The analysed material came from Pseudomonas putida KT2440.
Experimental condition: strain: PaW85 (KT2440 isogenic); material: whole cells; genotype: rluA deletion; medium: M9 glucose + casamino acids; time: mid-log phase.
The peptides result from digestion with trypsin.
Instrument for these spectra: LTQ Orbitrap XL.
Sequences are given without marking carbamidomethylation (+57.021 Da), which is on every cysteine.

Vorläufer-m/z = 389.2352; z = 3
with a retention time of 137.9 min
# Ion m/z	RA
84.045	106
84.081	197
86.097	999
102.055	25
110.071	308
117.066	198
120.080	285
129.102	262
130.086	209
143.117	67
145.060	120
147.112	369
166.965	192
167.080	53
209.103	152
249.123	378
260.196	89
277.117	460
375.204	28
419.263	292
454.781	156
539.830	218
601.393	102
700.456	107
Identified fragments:
- 86.10: L/I immonium
- 147.11: y1
- 110.07: H immonium
- 419.26: y7^2
- 129.10: y1-H2O
- 539.83: y10^2
- 130.09: y1-NH3
- 117.07: a2
- 84.08: K-NH3 immonium
- 454.78: y8^2
- 209.10: AH internal
- 145.06: b2
- 700.46: y6
- 84.05: E-H2O immonium
- 601.39: y5
- 260.20: y2
- 102.06: E immonium
Putative peptide: SGLAHVIEVLK (prob. 0.99)
Mods: none
Monoisotopic mass: 1164.6867 Da
Precursor mass error: -2.5 ppm
Matched intensity: 73%
Bonds covered: 8 of 10
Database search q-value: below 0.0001
Source protein: PhoH-like protein (ybeZ, Q88DN7)
Position in protein: 277-287
Protein's organism: Pseudomonas putida
Neutral mass: 1164.684 Da